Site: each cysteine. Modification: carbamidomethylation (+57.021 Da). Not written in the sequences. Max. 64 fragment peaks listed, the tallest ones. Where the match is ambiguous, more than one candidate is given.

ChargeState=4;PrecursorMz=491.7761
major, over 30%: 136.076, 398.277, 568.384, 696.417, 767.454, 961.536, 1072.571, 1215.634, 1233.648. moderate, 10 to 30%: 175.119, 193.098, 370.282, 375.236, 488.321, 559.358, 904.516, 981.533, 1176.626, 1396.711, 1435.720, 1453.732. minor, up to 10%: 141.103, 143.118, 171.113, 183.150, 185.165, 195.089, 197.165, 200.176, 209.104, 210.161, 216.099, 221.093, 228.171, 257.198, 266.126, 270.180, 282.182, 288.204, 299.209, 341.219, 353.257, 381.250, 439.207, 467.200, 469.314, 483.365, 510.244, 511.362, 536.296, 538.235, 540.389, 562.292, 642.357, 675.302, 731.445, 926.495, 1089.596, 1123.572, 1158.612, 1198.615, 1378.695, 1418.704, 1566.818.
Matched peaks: 136.076 (imm(Y)), 141.103 (b(3)-H2O++), 143.118 (int. VA-CO), 171.113 (int. VA), 175.119 (y(1)+), 193.098 (int. GY-CO), 195.089 (int. GH), 200.176 (a(2)+), 209.104 (int. HA), 210.161 (b(2)-H2O+), 216.099 (int. SQ), 221.093 (int. GY), 228.171 (b(2)+), 266.126 (int. GHA), 270.180 (int. VAV), 282.182 (b(3)-NH3+), 288.204 (y(2)+), 299.209 (b(3)+), 341.219 (int. AVLG), 370.282 (a(4)+), 375.236 (y(3)+), 381.250 (b(4)-NH3+), 398.277 (b(4)+), 483.365 (a(5)+), 488.321 (y(4)+), 511.362 (b(5)+), 536.296 (y(10)-H2O++), 540.389 (a(6)+), 559.358 (y(5)+), 568.384 (b(6)+), 696.417 (y(6)+), 731.445 (b(7)+), 767.454 (y(7)+), 904.516 (y(8)+), 961.536 (y(9)+), 1072.571 (y(10)-NH3+), 1089.596 (y(10)+), 1158.612 (y(11)-H2O+), 1176.626 (y(11)+), 1215.634 (y(12)-H2O+), 1233.648 (y(12)+), 1378.695 (y(13)-H2O+), 1396.711 (y(13)+), 1435.720 (y(14)-H2O+), 1453.732 (y(14)+), 1566.818 (y(15)+)
First choice: KVAVLGYGSQGHAHALSLR
Match probability: 99%
Mods: none
Calculated monoisotopic mass: 1963.0752 Da
Precursor mass error: +0.1 ppm
Cleavages seen: 17 of 18
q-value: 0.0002
Source protein: Ketol-acid reductoisomerase (NADP(+)) (ilvC, A0ABY3YYL1)
Location: 19-37
Order not fixed by the main ion series: K1-V2

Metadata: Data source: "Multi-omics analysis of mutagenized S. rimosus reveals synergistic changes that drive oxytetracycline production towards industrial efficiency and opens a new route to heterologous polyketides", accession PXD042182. Taxon: Streptomyces rimosus subsp. rimosus. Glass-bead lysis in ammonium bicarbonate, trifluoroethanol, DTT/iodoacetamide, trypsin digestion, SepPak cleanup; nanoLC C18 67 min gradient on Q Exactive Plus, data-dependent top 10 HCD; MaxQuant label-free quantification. Recorded for this sample: material: cells. The enzyme used for digestion was trypsin. Processing: isotope clusters collapsed and converted to charge 1; other peaks left as measured.